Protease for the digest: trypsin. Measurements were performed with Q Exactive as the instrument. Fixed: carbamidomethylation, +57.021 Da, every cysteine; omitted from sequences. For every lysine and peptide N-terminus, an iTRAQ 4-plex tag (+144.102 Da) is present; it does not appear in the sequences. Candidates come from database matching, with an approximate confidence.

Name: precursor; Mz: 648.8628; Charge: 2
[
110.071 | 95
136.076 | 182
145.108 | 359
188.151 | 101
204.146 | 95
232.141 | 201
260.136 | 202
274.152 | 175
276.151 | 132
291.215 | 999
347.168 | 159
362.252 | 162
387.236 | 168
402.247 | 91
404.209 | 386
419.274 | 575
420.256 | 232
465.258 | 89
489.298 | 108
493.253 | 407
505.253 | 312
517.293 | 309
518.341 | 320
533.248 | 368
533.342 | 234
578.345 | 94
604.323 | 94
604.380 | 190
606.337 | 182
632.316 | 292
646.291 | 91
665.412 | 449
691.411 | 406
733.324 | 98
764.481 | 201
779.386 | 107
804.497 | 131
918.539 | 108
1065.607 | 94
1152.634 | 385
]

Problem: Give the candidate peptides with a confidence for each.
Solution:
#1 DSWVFVGAK | 99%

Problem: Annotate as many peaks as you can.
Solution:
  291.215 y1
  362.252 y2
  419.274 y3
  518.341 y4
  665.412 y5
  764.481 y6
  260.136 b1
  347.168 b2
  533.248 b3
  632.316 b4
  779.386 b5
  402.247 y3-NH3
  232.141 a1
  505.253 a3
  604.323 a4
  145.108 tag ion

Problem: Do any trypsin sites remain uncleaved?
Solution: No.

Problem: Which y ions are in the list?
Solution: y1, y2, y3, y4, y5 and y6.